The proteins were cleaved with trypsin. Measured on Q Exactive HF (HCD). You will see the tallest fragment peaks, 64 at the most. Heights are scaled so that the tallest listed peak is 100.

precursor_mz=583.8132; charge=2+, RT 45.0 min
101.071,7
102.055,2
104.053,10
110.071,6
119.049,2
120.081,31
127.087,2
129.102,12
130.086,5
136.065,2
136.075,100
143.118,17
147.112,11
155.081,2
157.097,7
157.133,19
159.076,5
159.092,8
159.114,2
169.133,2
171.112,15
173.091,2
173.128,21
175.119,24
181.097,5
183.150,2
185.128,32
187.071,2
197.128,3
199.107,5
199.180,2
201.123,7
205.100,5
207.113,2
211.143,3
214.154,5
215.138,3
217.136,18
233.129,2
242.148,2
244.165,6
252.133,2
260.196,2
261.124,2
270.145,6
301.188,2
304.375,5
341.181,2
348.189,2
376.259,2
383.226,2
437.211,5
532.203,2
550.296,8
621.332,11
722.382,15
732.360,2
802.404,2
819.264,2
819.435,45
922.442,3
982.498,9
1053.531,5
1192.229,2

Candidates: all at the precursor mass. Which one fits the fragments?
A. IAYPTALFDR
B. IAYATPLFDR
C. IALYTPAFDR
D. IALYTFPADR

Result: A, IAYPTALFDR.

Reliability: 99%
Ion assignments:
* 120.081 = F immonium
* 136.075 = Y immonium
* 155.081 = int(TA-H2O)
* 157.133 = a2
* 171.112 = int(PT-CO)
* 173.091 = int(TA)
* 175.119 = y1
* 181.097 = int(PT-H2O)
* 185.128 = b2
* 199.107 = int(PT)
* 233.129 = int(YP-CO)
* 252.133 = int(PTA-H2O)
* 261.124 = int(YP)
* 270.145 = int(PTA)
* 348.189 = b3
* 383.226 = int(PTAL)
* 437.211 = y3
* 550.296 = y4
* 621.332 = y5
* 722.382 = y6
* 802.404 = y7-NH3
* 819.435 = y7
* 982.498 = y8
* 1053.531 = y9